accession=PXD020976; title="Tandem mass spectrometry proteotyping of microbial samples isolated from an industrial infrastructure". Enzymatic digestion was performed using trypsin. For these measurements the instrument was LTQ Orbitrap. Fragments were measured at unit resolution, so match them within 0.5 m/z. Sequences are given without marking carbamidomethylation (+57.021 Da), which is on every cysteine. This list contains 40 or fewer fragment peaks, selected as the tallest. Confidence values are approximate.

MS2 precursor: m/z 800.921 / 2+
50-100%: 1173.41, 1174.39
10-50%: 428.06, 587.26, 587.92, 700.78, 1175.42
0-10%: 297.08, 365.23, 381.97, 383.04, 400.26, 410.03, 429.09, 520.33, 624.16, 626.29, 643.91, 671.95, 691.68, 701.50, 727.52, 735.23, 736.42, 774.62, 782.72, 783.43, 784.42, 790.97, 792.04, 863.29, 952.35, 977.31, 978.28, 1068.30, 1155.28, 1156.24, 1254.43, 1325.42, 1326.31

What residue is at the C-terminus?
Lysine [K].

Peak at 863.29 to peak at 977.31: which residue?
Delta = 114.02; match: asparagine (N) (residue mass 114.04).

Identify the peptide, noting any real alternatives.
  SIGGIPVNQSQSGTGAK (confidence 0.99)

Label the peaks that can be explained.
{"297.08": "b4-H2O", "410.03": "b5-H2O", "428.06": "b5", "429.09": "b5 iso1", "587.26": "y12^2", "624.16": "b7", "643.91": "y13^2", "700.78": "y15^2", "735.23": "y8", "736.42": "y8 iso1", "863.29": "y9", "977.31": "y10", "978.28": "y10 iso1", "1173.41": "y12", "1174.39": "y12 iso1"}

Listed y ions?
y8, y9, y10, y12, y13 and y15.

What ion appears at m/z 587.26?
m/z 587.26: y12^2, the last 12 residues (PVNQSQSGTGAK), charge 2+.